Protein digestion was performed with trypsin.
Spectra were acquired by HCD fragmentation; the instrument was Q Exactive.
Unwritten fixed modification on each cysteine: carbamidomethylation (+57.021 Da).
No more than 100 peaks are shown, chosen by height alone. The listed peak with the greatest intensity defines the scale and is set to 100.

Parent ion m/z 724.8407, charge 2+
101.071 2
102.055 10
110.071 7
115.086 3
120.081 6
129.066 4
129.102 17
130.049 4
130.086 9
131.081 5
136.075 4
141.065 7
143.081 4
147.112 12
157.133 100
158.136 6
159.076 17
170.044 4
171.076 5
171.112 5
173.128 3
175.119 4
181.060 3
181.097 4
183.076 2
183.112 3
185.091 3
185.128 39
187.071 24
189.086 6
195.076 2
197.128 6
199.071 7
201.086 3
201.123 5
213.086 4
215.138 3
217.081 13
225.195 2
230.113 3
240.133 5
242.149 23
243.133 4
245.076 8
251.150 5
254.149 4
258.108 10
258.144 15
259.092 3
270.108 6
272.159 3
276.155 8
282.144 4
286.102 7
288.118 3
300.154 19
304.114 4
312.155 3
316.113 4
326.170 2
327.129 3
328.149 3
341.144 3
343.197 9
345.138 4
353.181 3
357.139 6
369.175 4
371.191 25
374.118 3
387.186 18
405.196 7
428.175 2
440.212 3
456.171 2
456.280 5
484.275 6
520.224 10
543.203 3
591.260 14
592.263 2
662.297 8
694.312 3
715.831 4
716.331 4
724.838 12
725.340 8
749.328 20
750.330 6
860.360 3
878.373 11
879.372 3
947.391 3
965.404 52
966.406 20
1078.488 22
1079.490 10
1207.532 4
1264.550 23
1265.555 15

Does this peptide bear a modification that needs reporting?
Negative.

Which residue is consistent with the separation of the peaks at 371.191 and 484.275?
Observed 113.084, residue mass 113.084, matched to leucine or isoleucine (L/I).

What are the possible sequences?
AIGEISESAADEEK [confident]

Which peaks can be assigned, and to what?
102.055 Imm-E | 115.086 int. AA-CO | 129.102 y1-H2O | 130.086 y1-NH3 | 131.081 int. SA-CO | 141.065 int. SA-H2O | 143.081 int. AA | 147.112 y1 | 157.133 a2 | 158.136 a2 13C | 159.076 int. SA | 171.112 int. IG | 173.128 int. IS-CO | 183.112 int. IS-H2O | 185.128 b2 | 187.071 int. GE | 189.086 int. SE-CO | 199.071 int. SE-H2O | 201.123 int. IS | 215.138 int. EI-CO | 217.081 int. SE | 230.113 int. SAA | 242.149 b3 | 243.133 int. EI | 245.076 int. DE | 258.108 int. AAD | 258.144 y2-H2O | 259.092 int. EE | 270.108 int. ESA-H2O | 276.155 y2 | 282.144 int. IGE-H2O | 286.102 int. SES-H2O | 288.118 int. ESA | 300.154 int. IGE | 304.114 int. SES | 316.113 int. ADE | 343.197 a4 | 345.138 int. SAAD | 353.181 b4-H2O | 371.191 b4 | 374.118 int. DEE | 387.186 y3-H2O | 405.196 y3 | 456.280 a5 | 484.275 b5 | 520.224 y4 | 591.260 y5 | 592.263 y5 13C | 662.297 y6 | 715.831 precursor-H2O(2+) | 716.331 precursor-H2O(2+) 13C | 724.838 precursor(2+) | 725.340 precursor(2+) 13C | 749.328 y7 | 750.330 y7 13C | 860.360 y8-H2O | 878.373 y8 | 879.372 y8 13C | 947.391 y9-H2O | 965.404 y9 | 966.406 y9 13C | 1078.488 y10 | 1079.490 y10 13C | 1207.532 y11 | 1264.550 y12 | 1265.555 y12 13C

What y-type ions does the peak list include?
y1, y2, y3, y4, y5, y6, y7, y8, y9, y10, y11 and y12.

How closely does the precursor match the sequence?
Calc. m/z 724.8412, error -0.7 ppm.

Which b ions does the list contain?
b2, b3, b4 and b5.

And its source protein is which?
Mitochondrial proton/calcium exchanger protein (bma-letm-1, A0A0H5S117), residues 584 to 597.